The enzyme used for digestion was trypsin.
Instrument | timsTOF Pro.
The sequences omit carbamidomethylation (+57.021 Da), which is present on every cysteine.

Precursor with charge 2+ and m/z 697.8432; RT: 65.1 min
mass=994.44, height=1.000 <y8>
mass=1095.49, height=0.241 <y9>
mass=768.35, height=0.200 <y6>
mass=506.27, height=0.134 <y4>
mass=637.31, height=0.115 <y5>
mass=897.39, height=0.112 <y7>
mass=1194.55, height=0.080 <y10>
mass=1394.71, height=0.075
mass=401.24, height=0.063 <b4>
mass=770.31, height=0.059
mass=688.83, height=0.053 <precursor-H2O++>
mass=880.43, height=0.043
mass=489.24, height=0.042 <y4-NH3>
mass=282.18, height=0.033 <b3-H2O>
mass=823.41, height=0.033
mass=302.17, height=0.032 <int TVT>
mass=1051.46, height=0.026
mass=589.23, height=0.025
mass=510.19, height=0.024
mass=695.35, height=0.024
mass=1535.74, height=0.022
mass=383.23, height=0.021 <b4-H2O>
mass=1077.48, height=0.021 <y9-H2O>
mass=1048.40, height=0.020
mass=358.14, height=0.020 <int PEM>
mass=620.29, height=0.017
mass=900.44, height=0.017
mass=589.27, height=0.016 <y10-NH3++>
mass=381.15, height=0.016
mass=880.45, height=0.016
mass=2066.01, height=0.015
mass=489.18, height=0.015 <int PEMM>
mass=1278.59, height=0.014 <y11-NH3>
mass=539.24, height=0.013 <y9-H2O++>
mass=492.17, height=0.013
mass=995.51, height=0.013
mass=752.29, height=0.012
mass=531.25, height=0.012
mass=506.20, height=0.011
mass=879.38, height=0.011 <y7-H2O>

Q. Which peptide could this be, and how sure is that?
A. VTVTPEMMPSFR
Match probability: 99%
Lower-ranked matches: nothing close

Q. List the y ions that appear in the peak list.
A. y4, y5, y6, y7, y8, y9 and y10.

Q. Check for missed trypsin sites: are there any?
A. No, none.

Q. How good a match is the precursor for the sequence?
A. That is an error of -1.1 ppm, since the calculated m/z is 697.8440.

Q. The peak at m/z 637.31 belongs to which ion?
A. The ion y5 gives the peak at m/z 637.31; it corresponds to the last 5 residues (MPSFR), charge 1+.